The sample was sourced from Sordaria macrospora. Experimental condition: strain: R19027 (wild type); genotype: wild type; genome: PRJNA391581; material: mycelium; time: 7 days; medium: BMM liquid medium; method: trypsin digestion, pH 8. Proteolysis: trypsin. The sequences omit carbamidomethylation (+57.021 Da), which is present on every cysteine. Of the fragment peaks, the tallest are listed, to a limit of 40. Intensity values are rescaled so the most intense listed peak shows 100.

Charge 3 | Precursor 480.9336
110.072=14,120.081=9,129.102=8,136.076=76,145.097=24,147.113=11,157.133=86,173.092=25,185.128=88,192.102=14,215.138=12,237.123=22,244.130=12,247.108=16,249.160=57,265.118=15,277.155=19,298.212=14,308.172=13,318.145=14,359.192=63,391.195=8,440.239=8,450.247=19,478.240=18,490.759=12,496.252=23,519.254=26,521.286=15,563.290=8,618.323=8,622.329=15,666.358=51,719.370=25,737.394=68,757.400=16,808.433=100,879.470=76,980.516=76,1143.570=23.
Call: LALYTAAAGIHPDK
Confidence: 99%
Lower-ranked matches: none
PTMs: none | Mass error: +1.2 ppm | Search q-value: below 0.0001 | Source protein: Malic enzyme (SMACR_02528, A0A8S8ZTS4) | Neutral mass: 1439.779 Da
Marked peaks:
808.43,y8
185.13,b2
157.13,a2
136.08,Imm-Y
980.52,y10
879.47,y9
737.39,y7
359.19,y3
249.16,internal LY-CO
666.36,y6
173.09,internal TA
145.10,internal TA-CO
1143.57,y11
496.25,y4
237.12,internal YT-CO
277.16,internal LY
478.24,y4-H2O
247.11,internal YT-H2O
265.12,internal YT
298.21,b3
110.07,Imm-H
308.17,internal GIH
244.13,y2-H2O
490.76,y10 2+
147.11,y1
563.29,y11-H2O 2+
440.24,y9 2+
129.10,y1-H2O